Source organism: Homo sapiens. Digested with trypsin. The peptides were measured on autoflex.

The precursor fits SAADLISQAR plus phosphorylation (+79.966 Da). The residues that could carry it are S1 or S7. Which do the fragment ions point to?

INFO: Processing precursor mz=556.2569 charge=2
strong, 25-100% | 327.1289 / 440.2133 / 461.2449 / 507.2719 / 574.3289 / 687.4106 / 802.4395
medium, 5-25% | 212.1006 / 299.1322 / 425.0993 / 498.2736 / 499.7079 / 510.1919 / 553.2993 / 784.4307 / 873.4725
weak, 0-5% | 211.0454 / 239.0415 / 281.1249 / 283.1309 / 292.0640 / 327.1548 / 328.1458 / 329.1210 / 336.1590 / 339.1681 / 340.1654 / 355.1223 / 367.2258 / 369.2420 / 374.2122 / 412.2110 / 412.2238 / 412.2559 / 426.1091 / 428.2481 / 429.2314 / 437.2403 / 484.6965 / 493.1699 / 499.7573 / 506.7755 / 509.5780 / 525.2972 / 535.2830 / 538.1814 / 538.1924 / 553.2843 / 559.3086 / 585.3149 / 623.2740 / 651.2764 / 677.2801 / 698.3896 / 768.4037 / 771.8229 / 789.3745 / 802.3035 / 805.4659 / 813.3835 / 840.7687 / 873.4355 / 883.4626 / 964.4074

Position of the modification: S1. Written out: S[+79.9663]AADLISQAR. ion(s): y4 at 461.2449, y5 at 574.3289 and y7 at 802.4395 | fits: S1 | does not fit: S7.

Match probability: 99%
Interpreted peaks: a2 (211.0454), b3-H3PO4 (212.1006), b2 (239.0415), b3-H2O (292.0640), b4-H3PO4 (327.1289), y3 (374.2122), b4 (425.0993), internal DLIS (429.2314), y8(2+) (437.2403), b5-H3PO4 (440.2133), y4 (461.2449), precursor-H3PO4(2+) (507.2719), a5 (510.1919), b5 (538.1924), b6-H3PO4 (553.2993), y5 (574.3289), a6 (623.2740), b6 (651.2764), y6 (687.4106), y7-H2O (784.4307), y7 (802.4395), y8 (873.4725)